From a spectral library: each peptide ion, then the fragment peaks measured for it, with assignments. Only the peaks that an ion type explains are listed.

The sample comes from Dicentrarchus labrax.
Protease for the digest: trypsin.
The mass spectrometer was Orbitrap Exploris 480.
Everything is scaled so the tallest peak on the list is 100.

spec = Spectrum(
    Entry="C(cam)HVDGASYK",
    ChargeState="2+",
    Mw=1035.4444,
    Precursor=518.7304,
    moz=np.array([298.097, 129.102, 739.363, 147.113, 136.076, 438.715, 640.293, 130.087, 510.219, 525.269, 310.176, 727.283, 709.272, 509.724, 270.101, 133.043, 512.191]),
    relInt=np.array([100, 92, 73, 71, 60, 50, 48, 44, 28, 27, 25, 21, 21, 17, 16, 12, 11]),
    ann=["b2", "y1-18", "y7", "y1", "Imm-Y", "y8(2+)", "y6", "y1-17", "precursor-17(2+)", "y5", "y2", "b7", "b7-18", "precursor-18(2+)", "a2", "a1", "b4"]
)
Confidence: confident

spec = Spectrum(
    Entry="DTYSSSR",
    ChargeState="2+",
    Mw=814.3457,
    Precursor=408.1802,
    moz=np.array([436.216, 136.076, 599.280, 189.088, 349.184, 217.082, 175.119, 581.270, 199.072, 237.123, 158.093, 245.124, 332.157, 265.120, 223.109, 418.206, 262.153, 362.138, 419.192, 247.110, 300.144, 251.104, 399.180]),
    relInt=np.array([100, 90, 88, 56, 21, 19, 16, 9, 8, 8, 5, 5, 5, 5, 4, 4, 4, 4, 4, 3, 3, 3, 3]),
    ann=["y4", "Imm-Y", "y5", "a2", "y3", "b2", "y1", "y5-18", "b2-18", "internal TY-28", "y1-17", "y2-17", "y3-17", "internal TY", "internal YS-28", "y4-18", "y2", "b3-18", "y4-17", "internal TY-18", "y5(2+)", "internal YS", "precursor-18(2+)"]
)
Confidence: confident

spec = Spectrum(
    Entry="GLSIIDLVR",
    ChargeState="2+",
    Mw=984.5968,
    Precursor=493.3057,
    moz=np.array([615.383, 143.118, 815.499, 173.129, 502.298, 171.113, 728.467, 387.272, 258.145, 240.134, 175.119, 201.123, 353.218, 484.301, 274.188, 308.196, 257.161, 342.203, 229.118, 797.489, 429.233, 371.229, 370.245, 598.357, 485.271, 183.112, 158.093, 296.199, 399.249, 230.150, 314.208, 328.187]),
    relInt=np.array([100, 98, 84, 41, 41, 35, 27, 25, 20, 18, 17, 14, 9, 5, 4, 4, 4, 3, 3, 3, 3, 2, 2, 2, 1, 1, 1, 1, 1, 1, 1, 1]),
    ann=["y5", "a2", "y7", "internal LS-28", "y4", "b2", "y6", "y3", "b3", "b3-18", "y1", "internal LS", "b4-18", "precursor-18(2+)", "y2", "y5(2+)", "y2-17", "internal IID", "internal ID", "y7-18", "internal SIID", "b4", "y3-17", "y5-17", "y4-17", "internal LS-18", "y1-17", "internal LSI-18", "y7-18(2+)", "a3", "internal LSI", "internal DLV"]
)
Confidence: confident

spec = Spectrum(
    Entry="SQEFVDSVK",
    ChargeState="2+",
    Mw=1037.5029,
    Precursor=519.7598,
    moz=np.array([823.419, 216.098, 694.376, 315.203, 448.239, 147.113, 129.102, 547.309, 934.452, 333.213, 805.410, 199.071, 345.140, 130.086, 120.081, 467.238, 327.133, 246.181, 328.110, 188.103, 198.087, 362.171, 228.171, 430.231]),
    relInt=np.array([100, 91, 54, 35, 32, 31, 30, 29, 27, 22, 17, 15, 14, 14, 12, 12, 11, 10, 9, 9, 7, 6, 5, 5]),
    ann=["y7", "b2", "y6", "y3-18", "y4", "y1", "y1-18", "y5", "y8-17", "y3", "y7-18", "b2-17", "b3", "y1-17", "Imm-F", "y8-18(2+)", "b3-18", "y2", "b3-17", "a2", "b2-18", "internal FVD", "y2-18", "y4-18"]
)
Confidence: confident